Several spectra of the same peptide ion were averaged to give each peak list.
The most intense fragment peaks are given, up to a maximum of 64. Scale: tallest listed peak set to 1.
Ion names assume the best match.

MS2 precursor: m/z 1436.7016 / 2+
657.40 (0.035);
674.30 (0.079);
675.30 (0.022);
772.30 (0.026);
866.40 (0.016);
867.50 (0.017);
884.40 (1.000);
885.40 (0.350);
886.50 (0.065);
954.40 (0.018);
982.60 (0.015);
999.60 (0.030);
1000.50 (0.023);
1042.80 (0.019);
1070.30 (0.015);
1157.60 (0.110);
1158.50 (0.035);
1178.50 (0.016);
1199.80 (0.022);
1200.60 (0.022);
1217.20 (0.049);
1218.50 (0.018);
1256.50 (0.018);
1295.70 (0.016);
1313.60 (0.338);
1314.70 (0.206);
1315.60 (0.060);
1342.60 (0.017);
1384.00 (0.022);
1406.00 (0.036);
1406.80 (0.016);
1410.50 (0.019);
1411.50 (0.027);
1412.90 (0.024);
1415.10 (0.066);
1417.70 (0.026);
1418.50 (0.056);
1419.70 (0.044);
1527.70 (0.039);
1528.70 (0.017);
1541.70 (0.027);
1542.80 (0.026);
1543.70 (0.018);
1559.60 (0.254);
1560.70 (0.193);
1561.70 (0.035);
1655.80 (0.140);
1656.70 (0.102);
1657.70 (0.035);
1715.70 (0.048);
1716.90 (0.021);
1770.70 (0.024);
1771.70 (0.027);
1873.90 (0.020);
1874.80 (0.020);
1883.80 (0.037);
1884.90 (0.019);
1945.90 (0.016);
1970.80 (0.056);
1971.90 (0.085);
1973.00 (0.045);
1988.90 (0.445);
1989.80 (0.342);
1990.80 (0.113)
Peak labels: [(772.30, "b8-NH3"), (866.40, "y7-H2O"), (884.40, "y7"), (885.40, "y7 13C"), (999.60, "y8"), (1000.50, "y8 13C"), (1157.60, "y10"), (1158.50, "y10 13C"), (1200.60, "b12-NH3"), (1313.60, "y12"), (1314.70, "y12 13C"), (1527.70, "y14"), (1528.70, "y14 13C"), (1541.70, "b15-H2O"), (1559.60, "b15"), (1560.70, "b15 13C"), (1655.80, "y15"), (1656.70, "y15 13C"), (1715.70, "b17"), (1770.70, "y16"), (1771.70, "y16 13C"), (1873.90, "b19"), (1874.80, "b19 13C"), (1883.80, "y17"), (1884.90, "y17 13C"), (1970.80, "b20-H2O"), (1971.90, "b20-NH3"), (1973.00, "b20-NH3 13C"), (1988.90, "b20"), (1989.80, "b20 13C")]
Match: TSNTNGVDTVLDKVDGVSADPIPESWR
Probability correct: 0.99
Next best: n/a
PTMs: none; Molecular formula: C122H194N34O46; Matched intensity: 79%; Bonds covered: 8 of 26; Residues whose order the peaks leave open: T1-V10, V14-D15, G16-V17, S18-A19, P21-R27

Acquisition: This sample is of Rattus norvegicus origin. Fragmentation method: CID. Expect fragment mass errors of up to 0.5 m/z.